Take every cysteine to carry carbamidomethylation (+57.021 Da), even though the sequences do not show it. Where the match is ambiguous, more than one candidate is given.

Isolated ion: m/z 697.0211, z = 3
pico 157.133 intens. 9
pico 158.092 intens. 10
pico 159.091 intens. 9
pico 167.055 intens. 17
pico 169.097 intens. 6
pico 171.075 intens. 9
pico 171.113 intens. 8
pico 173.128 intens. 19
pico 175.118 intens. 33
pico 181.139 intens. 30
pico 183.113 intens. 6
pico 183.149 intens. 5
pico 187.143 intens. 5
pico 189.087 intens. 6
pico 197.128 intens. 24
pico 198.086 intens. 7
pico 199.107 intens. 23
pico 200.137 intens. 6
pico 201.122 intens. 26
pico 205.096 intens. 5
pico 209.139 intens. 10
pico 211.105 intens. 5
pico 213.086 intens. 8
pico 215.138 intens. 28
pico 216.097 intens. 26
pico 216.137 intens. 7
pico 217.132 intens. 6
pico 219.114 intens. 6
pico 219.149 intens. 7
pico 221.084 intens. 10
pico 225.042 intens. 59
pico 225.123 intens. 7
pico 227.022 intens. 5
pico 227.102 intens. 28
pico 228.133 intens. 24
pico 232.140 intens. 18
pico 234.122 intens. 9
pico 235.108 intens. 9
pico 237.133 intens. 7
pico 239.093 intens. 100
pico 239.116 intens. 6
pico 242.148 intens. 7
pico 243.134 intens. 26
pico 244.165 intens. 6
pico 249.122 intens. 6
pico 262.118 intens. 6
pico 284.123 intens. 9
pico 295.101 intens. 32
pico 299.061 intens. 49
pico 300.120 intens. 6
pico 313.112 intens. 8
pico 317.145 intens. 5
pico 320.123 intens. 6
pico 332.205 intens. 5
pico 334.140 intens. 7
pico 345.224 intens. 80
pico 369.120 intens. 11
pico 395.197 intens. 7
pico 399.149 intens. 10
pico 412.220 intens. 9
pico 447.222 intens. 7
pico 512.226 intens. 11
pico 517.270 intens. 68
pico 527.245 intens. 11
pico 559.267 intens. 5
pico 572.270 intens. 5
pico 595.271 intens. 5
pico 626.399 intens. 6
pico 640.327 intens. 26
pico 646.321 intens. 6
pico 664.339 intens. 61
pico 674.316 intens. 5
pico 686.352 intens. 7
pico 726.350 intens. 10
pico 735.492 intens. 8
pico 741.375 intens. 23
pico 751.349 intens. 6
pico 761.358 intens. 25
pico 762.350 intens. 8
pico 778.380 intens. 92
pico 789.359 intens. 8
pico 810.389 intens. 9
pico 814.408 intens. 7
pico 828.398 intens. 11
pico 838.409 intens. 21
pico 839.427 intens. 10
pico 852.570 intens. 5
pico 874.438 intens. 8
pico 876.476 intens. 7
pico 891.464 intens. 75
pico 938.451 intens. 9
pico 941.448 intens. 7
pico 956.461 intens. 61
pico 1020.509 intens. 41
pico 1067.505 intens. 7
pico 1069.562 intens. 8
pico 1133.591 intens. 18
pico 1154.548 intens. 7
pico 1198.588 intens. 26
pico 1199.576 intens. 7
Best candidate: KPAN[Deamidated]DITSQLEINFGDLGR
How sure: secure
Other candidates: none
Chemical formula: C90H145N25O32 | Calculated mass: 2088.0487 Da | Cleavages seen: 14 of 18 | Organism: Homo sapiens | Order not fixed by the main ion series: K1-N4, G15-D16
Peaks accounted for: y1-NH3+ 158.092 | internal PA 169.097 | internal TS-H2O 171.075 | internal LG 171.113 | y1+ 175.118 | internal IT-CO 187.143 | internal TS 189.087 | internal IT-H2O 197.128 | internal SQ-H2O 198.086 | internal IN-CO 200.137 | internal FG 205.096 | internal IT 215.138 | internal SQ 216.097 | internal LE-H2O 225.123 | internal IN 228.133 | y2+ 232.140 | internal NF-CO 234.122 | internal QL 242.148 | internal LE 243.134 | internal NF 262.118 | internal PAN[Deamidated] 284.123 | internal TSQ 317.145 | internal FGD 320.123 | y3+ 345.224 | internal PAN[Deamidated]D 399.149 | b4+ 412.220 | y5+ 517.270 | b5+ 527.245 | b6+ 640.327 | y6-H2O+ 646.321 | y6+ 664.339 | b7+ 741.375 | y7-NH3+ 761.358 | y7+ 778.380 | b8-H2O+ 810.389 | b8+ 828.398 | y15++ 839.427 | y8-NH3+ 874.438 | y8+ 891.464 | b9-H2O+ 938.451 | b9+ 956.461 | y9+ 1020.509 | y10+ 1133.591 | b11+ 1198.588

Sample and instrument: Material from Homo sapiens was analysed. The study searches for proteins that interact with the NADPH oxidase NOX4, which sits in the endoplasmic reticulum. HEK293 cells with and without stable NOX4 overexpression were SILAC-labelled, NOX4 was immunoprecipitated, and heavy and light precipitates were combined. Five experiments were run with forward and reverse label swaps, each gel lane cut into 8 slices. Sample details: strain: HEK293; material: NOX4 co-immunoprecipitate from cell lysate; treatment: bait: anti-NOX4 antibody; mixed: NOX4 overexpressing versus control HEK293 cells; fraction: gel slice 05. The protein sample was treated with trypsin for digestion. Fragmentation method: HCD.